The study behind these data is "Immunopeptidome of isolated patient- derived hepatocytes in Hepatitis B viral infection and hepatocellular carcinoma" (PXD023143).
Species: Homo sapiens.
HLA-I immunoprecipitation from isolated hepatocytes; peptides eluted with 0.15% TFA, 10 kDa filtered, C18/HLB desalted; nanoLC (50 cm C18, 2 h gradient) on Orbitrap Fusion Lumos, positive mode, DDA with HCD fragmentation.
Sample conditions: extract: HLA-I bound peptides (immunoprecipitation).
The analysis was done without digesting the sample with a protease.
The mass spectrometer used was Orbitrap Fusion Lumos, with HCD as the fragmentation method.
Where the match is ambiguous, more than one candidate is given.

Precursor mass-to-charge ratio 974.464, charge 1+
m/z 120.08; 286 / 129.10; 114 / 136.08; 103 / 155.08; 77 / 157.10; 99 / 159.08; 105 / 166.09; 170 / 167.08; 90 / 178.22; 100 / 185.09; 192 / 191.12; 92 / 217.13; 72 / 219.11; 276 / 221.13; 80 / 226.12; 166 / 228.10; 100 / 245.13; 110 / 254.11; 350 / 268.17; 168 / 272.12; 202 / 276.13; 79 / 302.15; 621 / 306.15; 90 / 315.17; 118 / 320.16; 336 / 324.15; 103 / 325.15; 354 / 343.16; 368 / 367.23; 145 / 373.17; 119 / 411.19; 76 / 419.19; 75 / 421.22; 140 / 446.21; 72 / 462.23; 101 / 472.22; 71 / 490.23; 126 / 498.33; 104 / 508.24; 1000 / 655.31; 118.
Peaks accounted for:
F immonium	120.08
y(1)	166.09
a(2)	191.12
b(2)	219.11
internal PSS-H2O	254.11
internal PSS	272.12
y(3)-H2O	306.15
b(3)	320.16
y(3)	324.15
internal PSSA	343.16
y(4)	411.19
internal FPSS	419.19
y(5)-H2O	490.23
y(5)	508.24
y(6)	655.31
Candidates:
#1 FATFPSSAF	99%
Cleavages seen: 6 of 8 | Protein's organism: Homo sapiens | Observed mass: 973.457 Da | Order not shown by the fragments: F1-A2, S7-A8